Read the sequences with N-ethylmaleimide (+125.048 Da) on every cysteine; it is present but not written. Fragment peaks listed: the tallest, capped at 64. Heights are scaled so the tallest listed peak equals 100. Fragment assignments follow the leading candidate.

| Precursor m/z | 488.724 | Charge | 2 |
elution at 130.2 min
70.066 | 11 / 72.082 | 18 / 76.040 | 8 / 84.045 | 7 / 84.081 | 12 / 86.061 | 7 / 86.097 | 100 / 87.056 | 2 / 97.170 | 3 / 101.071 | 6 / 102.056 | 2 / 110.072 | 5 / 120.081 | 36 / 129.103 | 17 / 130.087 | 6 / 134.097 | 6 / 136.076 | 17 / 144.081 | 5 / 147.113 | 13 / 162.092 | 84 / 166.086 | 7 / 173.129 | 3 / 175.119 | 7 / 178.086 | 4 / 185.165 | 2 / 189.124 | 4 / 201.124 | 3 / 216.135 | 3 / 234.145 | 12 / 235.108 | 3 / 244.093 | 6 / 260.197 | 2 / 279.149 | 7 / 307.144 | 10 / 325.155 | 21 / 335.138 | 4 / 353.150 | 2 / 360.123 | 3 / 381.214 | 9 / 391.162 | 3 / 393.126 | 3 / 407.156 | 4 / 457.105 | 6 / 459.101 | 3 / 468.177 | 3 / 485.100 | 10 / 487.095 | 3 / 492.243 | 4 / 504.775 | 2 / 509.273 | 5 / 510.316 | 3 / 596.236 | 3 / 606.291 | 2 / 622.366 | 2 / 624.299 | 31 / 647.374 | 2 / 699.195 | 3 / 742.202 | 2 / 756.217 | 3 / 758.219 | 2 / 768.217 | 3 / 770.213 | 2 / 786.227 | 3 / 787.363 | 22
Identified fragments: 147.113 = y(1) +K, 234.145 = y(2) +S, 381.214 = y(3) +F, 509.273 = y(4) +Q, 624.299 = y(5) +D, 787.363 = y(6) +Y, 353.150 = b(2) +[+42.0106]-FY, 468.177 = b(3) +D, 596.236 = b(4) +Q, 129.103 = y(1)-H2O, 130.087 = y(1)-NH3, 216.135 = y(2)-H2O, 492.243 = y(4)-NH3, 606.291 = y(5)-H2O, 335.138 = b(2)-H2O, 162.092 = a(1), 325.155 = a(2), 235.108 = internal-FS, 244.093 = internal-DQ, 391.162 = internal-DQF, 407.156 = internal-YDQ, 84.045 = Q-NH3 immonium, 84.081 = K-NH3 immonium, 101.071 = Q immonium, 120.081 = F immonium, 136.076 = Y immonium
Putative peptide: [+42.0106]-FYDQFSK
Confidence: 0.85
Modified residues: acetylation on the N-terminus
Elemental formula: C47H61N9O14
Share of listed intensity explained: 55%
Cleavages seen: 6 of 6
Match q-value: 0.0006
Protein match: Heat shock protein 83 (Hsp83, P02828)
Protein positions: 422-428
Precursor neutral mass: 975.433 Da
Stretches of unproven order: none

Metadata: The sample analysed here came from Drosophila melanogaster. Conditions of this sample: strain: S2R+; material: cells; genotype: control knockdown (lacZ dsRNA). Enzyme used for proteolysis: trypsin. MS instrument: Q Exactive Plus | fragmentation: HCD.